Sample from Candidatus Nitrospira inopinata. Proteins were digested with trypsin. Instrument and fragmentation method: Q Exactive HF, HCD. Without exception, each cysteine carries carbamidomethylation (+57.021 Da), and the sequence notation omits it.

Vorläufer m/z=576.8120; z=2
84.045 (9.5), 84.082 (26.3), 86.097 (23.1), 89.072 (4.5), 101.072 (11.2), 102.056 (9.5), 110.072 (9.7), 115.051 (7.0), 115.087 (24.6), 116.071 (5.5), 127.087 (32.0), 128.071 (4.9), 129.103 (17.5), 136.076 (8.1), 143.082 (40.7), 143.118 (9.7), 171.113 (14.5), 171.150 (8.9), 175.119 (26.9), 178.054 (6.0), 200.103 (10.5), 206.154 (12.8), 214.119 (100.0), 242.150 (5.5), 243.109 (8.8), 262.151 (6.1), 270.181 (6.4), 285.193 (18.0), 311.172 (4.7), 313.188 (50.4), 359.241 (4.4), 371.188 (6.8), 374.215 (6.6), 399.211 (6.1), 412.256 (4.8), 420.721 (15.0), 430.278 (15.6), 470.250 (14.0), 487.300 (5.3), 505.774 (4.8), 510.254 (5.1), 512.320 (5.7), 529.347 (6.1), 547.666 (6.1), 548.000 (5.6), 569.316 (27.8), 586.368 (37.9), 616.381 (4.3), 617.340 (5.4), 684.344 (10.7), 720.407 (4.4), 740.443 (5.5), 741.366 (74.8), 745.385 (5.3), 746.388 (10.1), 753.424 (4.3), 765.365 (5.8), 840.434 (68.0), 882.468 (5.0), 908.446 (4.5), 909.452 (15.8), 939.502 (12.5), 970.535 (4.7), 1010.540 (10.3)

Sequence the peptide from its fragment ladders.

Neutral precursor mass: 1151.609 Da, from m/z 576.8120 at charge 2+.

y-ion ladder, read starting at the C-terminus, from H2O plus a proton (19.018):
y1 175.119: +156.101 = R
y2 262.151: +87.032 = S
y3 399.211: +137.060 = H
y4 470.250: +71.039 = A
y5 569.316: +99.066 = V
y6 684.344: +115.028 = D
y7 741.366: +57.022 = G
y8 840.434: +99.068 = V
y9 939.502: +99.068 = V
y10 1010.540: +71.038 = A
Mass difference, last y ion to MH+: 142.08 = maybe A + A

Take a proton (1.007) as the start and read the b series from the N-terminus:
b(n) 143.082: +142.075 = maybe A + A
b(n) 214.119: +71.037 = A
b(n) 313.188: +99.069 = V
b(n) 412.256: +99.068 = V

What the steps support is [142.075]AVVGDVAHSR; they leave the rest open.

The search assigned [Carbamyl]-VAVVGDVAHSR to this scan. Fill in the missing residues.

Gap 142.075 -> [Carbamyl]-V (142.074)
The peptide's calculated mass is 1151.605 Da.

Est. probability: 90%
Matched peaks: 175.119 [y1+]; 262.151 [y2+]; 399.211 [y3+]; 470.250 [y4+]; 569.316 [y5+]; 684.344 [y6+]; 741.366 [y7+]; 371.188 [y7++]; 840.434 [y8+]; 420.721 [y8++]; 939.502 [y9+]; 1010.540 [y10+]; 505.774 [y10++]; 143.082 [b1+]; 214.119 [b2+]; 313.188 [b3+]; 412.256 [b4+]; 115.087 [a1+]; 285.193 [a3+]; 143.118 [int. AV-CO]; 171.113 [int. AV]; 270.181 [int. AVV]; 110.072 [Imm-H]